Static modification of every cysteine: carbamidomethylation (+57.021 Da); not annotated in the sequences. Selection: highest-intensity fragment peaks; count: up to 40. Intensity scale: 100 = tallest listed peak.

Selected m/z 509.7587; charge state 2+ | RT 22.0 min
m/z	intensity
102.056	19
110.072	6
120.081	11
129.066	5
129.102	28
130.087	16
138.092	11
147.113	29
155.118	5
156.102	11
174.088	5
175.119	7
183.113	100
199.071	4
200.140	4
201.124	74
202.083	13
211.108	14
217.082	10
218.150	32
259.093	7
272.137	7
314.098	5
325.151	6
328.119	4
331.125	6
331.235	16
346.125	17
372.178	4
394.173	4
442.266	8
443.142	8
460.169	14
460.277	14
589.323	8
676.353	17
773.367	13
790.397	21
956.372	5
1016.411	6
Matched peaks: 147.113 y1, 218.150 y2, 331.235 y3, 460.277 y4, 589.323 y5, 676.353 y6, 790.397 y7, 129.102 y1-H2O, 130.087 y1-NH3, 200.140 y2-H2O, 442.266 y4-H2O, 773.367 y7-NH3, 211.108 b2-H2O, 325.151 b3-H2O, 102.056 a1, 201.124 a2, 174.088 internal NS-CO, 199.071 internal SE-H2O, 202.083 internal NS, 217.082 internal SE, 259.093 internal EE, 331.125 internal NSE, 346.125 internal SEE, 372.178 internal EEL, 460.169 internal NSEE
Sequences that fit:
1. EVNSEELAK, 0.99
Modifications: none
Formula: C42H71N11O18
Calculated monoisotopic mass: 1017.4979 Da
Mass error: +4.9 ppm
Intensity explained: 67%
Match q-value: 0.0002
Source protein: Flagellar motor switch protein FliG (HMPREF9195_02249, A0AA87TE21)
Precursor neutral mass: 1017.503 Da
Order taken from the database: E1-V2

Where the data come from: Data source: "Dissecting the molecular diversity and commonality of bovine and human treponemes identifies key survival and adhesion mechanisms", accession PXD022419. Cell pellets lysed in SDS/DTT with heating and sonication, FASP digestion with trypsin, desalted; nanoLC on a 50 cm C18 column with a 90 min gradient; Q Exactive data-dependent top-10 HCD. The protein sample was treated with trypsin for digestion. Acquisition instrument: Q Exactive.